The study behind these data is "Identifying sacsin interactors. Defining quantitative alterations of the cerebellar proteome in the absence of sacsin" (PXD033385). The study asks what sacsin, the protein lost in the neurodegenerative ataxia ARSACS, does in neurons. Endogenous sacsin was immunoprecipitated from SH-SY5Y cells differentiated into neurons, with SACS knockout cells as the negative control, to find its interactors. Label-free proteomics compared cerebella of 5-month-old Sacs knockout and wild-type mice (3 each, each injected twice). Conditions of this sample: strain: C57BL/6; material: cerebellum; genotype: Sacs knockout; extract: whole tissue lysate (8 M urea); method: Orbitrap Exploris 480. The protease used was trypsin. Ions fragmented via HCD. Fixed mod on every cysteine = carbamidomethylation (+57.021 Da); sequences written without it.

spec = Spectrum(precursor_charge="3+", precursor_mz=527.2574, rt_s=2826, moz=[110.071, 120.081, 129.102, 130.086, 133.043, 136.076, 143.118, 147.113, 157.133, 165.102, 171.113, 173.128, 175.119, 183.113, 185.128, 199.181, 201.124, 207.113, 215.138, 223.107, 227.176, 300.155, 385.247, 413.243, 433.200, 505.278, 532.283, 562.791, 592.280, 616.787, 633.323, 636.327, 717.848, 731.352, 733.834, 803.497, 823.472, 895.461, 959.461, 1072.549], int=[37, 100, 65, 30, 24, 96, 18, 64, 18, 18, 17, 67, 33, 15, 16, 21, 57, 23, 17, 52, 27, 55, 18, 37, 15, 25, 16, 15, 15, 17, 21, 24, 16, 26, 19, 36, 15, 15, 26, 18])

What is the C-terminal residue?
Lysine (K)

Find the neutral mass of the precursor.
1578.750 Da, found by subtracting 1.00728 from the m/z and multiplying the difference by 3.

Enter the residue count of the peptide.
Residues: 13.

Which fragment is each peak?
y1+: 147.11
y6+: 731.35
y8+: 959.46
y9+: 1072.55
y10++: 616.79
y12++: 733.83
b2+: 201.12
y1-H2O+: 129.10
y1-NH3+: 130.09
y8-CH4SO+: 895.46
b2-H2O+: 183.11
a2+: 173.13
imm(H): 110.07
imm(F): 120.08
imm(C(cam)): 133.04

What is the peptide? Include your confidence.
ISFCLDIHNM[Oxidation]SVK (confident)

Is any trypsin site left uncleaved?
There are none.

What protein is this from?
26S proteasome non-ATPase regulatory subunit 3 (PSMD3, O43242, Homo sapiens), residues 480 to 492; it is shared, with other genes numbering 1.

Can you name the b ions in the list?
b2.

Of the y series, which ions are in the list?
y1, y6, y8, y9, y10 and y12.